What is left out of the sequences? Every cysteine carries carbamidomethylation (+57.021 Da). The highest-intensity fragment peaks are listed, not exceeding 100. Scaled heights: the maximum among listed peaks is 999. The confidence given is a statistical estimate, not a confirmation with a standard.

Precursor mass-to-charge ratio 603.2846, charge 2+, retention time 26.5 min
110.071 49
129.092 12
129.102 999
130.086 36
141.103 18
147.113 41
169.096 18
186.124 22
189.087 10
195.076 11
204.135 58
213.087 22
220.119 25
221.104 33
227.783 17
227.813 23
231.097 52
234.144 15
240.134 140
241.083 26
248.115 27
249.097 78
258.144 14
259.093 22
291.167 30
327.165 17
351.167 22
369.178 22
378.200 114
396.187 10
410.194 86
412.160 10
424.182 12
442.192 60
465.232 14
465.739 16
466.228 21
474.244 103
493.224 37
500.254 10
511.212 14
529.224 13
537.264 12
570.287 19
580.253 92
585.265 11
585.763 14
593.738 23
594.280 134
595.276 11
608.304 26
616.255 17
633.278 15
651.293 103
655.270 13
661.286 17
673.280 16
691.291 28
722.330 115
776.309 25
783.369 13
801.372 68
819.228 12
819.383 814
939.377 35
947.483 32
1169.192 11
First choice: EEKPAASDSSGK
ID confidence: high, 99%
Not ruled out: none in contention
PTMs: none | Calculated monoisotopic mass: 1204.5572 Da | Explained intensity: 83% | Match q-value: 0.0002 | Order not shown by the fragments: none
Identified fragments:
129.102,y1-H2O
130.086,y1-NH3
141.103,internal-PA-CO
147.113,y1
169.096,internal-PA
186.124,y2-H2O
204.135,y2
231.097,a2
240.134,internal-PAA
241.083,b2-H2O
258.144,internal-EK
259.093,b2
291.167,y3
327.165,internal-PAAS
369.178,b3-H2O
378.200,y4
410.194,y9²⁺
442.192,internal-PAASD
465.232,y10-H2O²⁺
466.228,b4-H2O
474.244,y10²⁺
493.224,y5
529.224,internal-PAASDS
537.264,b5-H2O
580.253,y6
594.280,p-H2O²⁺
608.304,b6-H2O
633.278,y7-H2O
651.293,y7
722.330,y8
801.372,y9-H2O
819.383,y9
947.483,y10

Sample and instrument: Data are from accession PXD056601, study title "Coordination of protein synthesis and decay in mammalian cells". The sample was sourced from Mus musculus. The proteins had been digested by trypsin. The peptide ions were fragmented by HCD; the mass spectrometer was Orbitrap Exploris 480.